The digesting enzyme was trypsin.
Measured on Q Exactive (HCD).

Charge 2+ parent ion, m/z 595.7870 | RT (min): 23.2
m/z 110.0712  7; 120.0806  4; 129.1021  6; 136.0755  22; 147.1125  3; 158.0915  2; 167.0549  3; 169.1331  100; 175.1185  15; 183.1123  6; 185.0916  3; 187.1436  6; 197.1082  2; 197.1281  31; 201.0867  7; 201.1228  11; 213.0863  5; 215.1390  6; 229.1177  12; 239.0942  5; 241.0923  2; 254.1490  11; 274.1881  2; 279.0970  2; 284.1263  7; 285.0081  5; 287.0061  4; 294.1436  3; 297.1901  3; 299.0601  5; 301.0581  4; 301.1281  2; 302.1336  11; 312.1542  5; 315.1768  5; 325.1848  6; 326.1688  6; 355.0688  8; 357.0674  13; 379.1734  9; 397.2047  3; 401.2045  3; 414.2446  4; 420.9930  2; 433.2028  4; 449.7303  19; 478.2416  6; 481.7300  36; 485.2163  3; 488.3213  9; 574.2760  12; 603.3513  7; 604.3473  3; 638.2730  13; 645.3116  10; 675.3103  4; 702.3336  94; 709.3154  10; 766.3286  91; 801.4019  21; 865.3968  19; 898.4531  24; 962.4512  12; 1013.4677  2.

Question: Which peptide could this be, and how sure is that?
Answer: {"IDPVGAC[Carbamidomethyl]VGM[Oxidation]R": 0.99}

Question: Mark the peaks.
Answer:
175.1185  y1 +R
379.1734  y3 +GM[Oxidation]
478.2416  y4 +V
638.2730  y5 +C[Carbamidomethyl]
709.3154  y6 +A
766.3286  y7 +G
865.3968  y8 +V
433.2028  y8++
962.4512  y9 +P
481.7300  y9++
229.1177  b2 +ID
326.1688  b3 +P
158.0915  y1-NH3
315.1768  y3-CH4SO
414.2446  y4-CH4SO
574.2760  y5-CH4SO
645.3116  y6-CH4SO
702.3336  y7-CH4SO
801.4019  y8-CH4SO
401.2045  y8-CH4SO++
898.4531  y9-CH4SO
449.7303  y9-CH4SO++
201.1228  a2
254.1490  internal PVG
312.1542  internal DPV
325.1848  internal PVGA
485.2163  internal PVGAC[Carbamidomethyl]

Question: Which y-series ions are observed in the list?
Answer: y1, y3, y4, y5, y6, y7, y8 and y9.